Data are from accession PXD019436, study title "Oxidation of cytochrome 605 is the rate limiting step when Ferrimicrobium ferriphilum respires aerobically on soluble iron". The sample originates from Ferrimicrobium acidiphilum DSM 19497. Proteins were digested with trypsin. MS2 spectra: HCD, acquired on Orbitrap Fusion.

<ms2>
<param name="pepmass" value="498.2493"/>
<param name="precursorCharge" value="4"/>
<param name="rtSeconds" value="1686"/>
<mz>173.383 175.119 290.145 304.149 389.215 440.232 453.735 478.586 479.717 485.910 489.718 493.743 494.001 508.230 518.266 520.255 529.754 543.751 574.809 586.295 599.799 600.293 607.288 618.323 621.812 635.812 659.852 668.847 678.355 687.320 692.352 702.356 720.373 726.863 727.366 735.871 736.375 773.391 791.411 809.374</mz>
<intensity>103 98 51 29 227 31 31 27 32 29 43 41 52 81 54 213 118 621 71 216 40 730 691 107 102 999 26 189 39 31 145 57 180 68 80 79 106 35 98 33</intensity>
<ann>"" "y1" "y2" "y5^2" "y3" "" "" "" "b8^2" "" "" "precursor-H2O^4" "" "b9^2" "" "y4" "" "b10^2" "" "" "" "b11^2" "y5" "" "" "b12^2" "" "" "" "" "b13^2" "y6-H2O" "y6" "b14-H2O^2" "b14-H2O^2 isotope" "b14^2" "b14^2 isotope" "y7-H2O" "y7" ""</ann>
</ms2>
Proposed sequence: RADRENSEGAIALSMVDR (99%)
Modified residues: none; Calculated mass: 1988.9698 Da; Share of listed intensity explained: 78%; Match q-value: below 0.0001; Observed mass: 1988.968 Da